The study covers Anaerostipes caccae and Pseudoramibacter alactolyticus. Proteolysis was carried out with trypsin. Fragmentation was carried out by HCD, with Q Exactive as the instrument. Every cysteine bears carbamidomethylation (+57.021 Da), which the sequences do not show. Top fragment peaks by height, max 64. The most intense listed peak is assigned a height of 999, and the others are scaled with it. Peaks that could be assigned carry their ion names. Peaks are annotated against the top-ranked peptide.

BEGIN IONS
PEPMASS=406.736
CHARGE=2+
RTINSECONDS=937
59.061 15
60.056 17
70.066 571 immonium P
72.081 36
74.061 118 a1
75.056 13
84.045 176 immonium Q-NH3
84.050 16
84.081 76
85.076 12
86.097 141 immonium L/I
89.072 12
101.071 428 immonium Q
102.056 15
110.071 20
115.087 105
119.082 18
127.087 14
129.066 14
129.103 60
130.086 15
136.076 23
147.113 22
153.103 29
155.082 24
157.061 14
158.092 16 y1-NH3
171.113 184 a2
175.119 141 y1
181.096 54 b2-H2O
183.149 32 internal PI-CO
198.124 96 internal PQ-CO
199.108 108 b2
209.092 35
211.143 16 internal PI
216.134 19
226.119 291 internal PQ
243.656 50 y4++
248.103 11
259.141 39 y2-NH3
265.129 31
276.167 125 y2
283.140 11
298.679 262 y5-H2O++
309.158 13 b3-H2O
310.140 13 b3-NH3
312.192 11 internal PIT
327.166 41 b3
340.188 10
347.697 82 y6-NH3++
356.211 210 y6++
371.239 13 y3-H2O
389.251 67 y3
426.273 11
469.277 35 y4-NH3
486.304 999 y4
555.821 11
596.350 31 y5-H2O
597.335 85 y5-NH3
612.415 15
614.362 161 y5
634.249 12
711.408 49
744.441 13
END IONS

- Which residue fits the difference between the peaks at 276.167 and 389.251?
  Spacing 113.084 -> leucine or isoleucine (L/I), residue mass 113.084.

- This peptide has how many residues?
  The peptide is 7 residues long.

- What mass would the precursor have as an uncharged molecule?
  Subtract 1.00728 from the m/z and multiply the result by 2: 811.457 Da.

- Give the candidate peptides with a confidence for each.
  TPQPITR - 0.99

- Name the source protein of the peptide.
  Pyruvate, phosphate dikinase (ppdK, B0MAG9, Anaerostipes caccae), residues 287 to 293.